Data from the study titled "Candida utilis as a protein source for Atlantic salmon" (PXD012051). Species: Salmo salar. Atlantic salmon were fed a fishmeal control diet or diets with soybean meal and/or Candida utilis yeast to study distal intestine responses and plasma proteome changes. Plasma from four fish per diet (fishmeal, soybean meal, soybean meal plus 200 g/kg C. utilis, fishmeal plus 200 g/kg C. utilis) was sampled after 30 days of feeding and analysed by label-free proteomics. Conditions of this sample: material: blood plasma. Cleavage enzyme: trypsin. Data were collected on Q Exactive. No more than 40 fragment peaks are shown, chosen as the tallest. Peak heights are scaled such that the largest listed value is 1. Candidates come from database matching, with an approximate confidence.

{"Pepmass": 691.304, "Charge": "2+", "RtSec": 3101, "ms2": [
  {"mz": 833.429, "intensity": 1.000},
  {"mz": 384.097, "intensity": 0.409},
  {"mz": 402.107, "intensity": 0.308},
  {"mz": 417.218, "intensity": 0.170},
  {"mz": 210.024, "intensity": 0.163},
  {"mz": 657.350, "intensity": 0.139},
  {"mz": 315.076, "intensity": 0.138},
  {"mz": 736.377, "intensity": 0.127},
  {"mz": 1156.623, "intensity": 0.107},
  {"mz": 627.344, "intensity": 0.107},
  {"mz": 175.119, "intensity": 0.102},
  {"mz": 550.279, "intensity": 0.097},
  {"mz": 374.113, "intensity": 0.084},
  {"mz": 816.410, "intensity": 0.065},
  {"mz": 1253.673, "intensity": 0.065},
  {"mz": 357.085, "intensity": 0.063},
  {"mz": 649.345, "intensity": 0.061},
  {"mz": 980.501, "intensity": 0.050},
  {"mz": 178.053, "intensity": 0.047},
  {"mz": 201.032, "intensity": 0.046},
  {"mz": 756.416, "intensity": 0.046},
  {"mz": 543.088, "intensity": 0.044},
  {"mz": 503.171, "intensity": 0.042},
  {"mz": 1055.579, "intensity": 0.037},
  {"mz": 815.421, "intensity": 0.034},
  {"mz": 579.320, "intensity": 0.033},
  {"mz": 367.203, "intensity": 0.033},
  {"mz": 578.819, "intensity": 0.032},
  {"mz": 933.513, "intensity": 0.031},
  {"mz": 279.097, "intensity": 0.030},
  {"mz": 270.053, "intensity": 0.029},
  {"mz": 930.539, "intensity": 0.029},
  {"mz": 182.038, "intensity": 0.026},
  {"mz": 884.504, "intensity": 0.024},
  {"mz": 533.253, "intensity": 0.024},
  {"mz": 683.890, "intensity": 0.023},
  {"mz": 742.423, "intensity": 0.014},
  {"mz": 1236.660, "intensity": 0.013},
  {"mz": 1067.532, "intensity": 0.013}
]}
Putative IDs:
  C(+39.99)GNSFPSVC(+57.02)SKR (confidence 75%)
Marked peaks:
175.119 y1
201.032 b2
315.076 b3
374.113 a4
384.097 b4-H2O
402.107 b4
417.218 y7++
533.253 y4-NH3
550.279 y4
649.345 y5
736.377 y6
815.421 y7-H2O
816.410 y7-NH3
833.429 y7
980.501 y8
1067.532 y9